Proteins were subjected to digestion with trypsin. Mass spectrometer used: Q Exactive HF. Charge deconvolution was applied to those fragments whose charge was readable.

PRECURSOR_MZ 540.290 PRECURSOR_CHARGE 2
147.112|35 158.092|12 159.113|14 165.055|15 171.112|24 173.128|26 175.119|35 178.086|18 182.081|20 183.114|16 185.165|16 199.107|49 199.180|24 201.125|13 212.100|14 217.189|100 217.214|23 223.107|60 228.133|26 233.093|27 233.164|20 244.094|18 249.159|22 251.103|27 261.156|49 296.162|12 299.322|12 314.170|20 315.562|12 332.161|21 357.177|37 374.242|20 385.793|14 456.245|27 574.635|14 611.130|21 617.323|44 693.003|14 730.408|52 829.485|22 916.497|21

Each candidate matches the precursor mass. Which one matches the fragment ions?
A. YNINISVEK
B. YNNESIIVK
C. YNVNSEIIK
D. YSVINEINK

Which one? D, YSVINEINK. A count of matched b and y ions gives 2 for A, 2 for B, 2 for C and 8 for D.

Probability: 99%
Labelled peaks: 147.112 is y1, 261.156 is y2, 374.242 is y3, 617.323 is y5, 730.408 is y6, 829.485 is y7, 916.497 is y8, 251.103 is b2, 233.093 is b2-H2O, 332.161 is b3-H2O, 223.107 is a2, 357.177 is int. INE, 456.245 is int. VINE